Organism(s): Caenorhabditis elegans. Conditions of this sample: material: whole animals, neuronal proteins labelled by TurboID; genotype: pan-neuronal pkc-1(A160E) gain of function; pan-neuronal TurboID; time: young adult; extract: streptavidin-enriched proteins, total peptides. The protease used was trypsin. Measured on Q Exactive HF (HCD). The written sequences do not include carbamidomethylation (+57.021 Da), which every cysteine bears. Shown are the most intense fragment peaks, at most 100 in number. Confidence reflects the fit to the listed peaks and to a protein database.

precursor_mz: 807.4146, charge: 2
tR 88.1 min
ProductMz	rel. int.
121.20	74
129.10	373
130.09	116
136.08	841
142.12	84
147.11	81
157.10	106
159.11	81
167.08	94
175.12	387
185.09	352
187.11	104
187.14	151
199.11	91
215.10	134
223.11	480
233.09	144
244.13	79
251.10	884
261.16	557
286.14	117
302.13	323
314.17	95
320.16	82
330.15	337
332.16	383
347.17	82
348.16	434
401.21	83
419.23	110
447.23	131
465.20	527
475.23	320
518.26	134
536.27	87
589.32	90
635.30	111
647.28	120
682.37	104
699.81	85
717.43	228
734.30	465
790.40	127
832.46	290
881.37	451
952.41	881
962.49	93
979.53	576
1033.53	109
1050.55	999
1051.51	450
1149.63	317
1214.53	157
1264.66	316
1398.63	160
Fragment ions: y1-H2O = 129.10; y1-NH3 = 130.09; Y immonium = 136.08; y1 = 147.11; int(SV-CO) = 159.11; int(SV) = 187.11; int(VD) = 215.10; a2 = 223.11; b2-H2O = 233.09; y2-NH3 = 244.13; b2 = 251.10; y2 = 261.16; int(DVA) = 286.14; int(SVD) = 302.13; int(VDV) = 314.17; b3-H2O = 332.16; b4 = 465.20; y5 = 589.32; b6 = 635.30; y12++ = 682.37; y6 = 717.43; y7 = 832.46; y8-NH3 = 962.49; y8 = 979.53; y9-NH3 = 1033.53; y9 = 1050.55; y10 = 1149.63; y11 = 1264.66
First choice: YSVDVAFDKTNINK
Confidence: 0.99
Next best: none close
Modifications: none
Elemental formula: C72H112N18O24
Monoisotopic mass: 1612.8097 Da
Precursor error: +3.1 ppm
Explained intensity: 59%
Bond coverage: 10 of 13
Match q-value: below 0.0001
Protein: Large ribosomal subunit protein eL27 (rpl-27, P91914)
Residues: 85-98
Likely also present: ITPSYVAFSGDQGDR (2+, m/z 806.88): y1 = 175.12; y3 = 347.17; y4 = 475.23; y6 = 647.28; y7 = 734.30; y8 = 881.37; y9 = 952.41; y13 = 1398.63